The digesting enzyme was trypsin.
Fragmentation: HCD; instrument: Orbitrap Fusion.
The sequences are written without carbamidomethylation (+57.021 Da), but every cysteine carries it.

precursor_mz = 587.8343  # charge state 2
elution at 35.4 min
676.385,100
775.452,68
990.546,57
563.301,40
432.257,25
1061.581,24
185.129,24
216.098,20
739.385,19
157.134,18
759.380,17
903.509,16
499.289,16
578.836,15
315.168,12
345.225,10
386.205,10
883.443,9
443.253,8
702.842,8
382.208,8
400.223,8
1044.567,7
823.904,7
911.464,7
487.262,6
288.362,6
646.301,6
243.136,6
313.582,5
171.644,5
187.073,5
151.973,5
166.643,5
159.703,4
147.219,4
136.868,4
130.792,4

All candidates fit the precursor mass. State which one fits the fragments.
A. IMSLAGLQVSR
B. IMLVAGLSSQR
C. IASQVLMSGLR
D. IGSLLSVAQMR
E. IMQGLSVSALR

It's C: IASQVLMSGLR.

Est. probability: 0.99
Annotated peaks: 157.134 -> a2+, 185.129 -> b2+, 216.098 -> SQ internal, 315.168 -> SQV internal, 345.225 -> y3+, 382.208 -> b4-H2O+, 386.205 -> ASQV internal, 400.223 -> b4+, 432.257 -> y4+, 443.253 -> y8-H2O++, 487.262 -> y9-NH3++, 499.289 -> b5+, 563.301 -> y5+, 578.836 -> parent-H2O++, 676.385 -> y6+, 775.452 -> y7+, 903.509 -> y8+, 990.546 -> y9+, 1044.567 -> y10-NH3+, 1061.581 -> y10+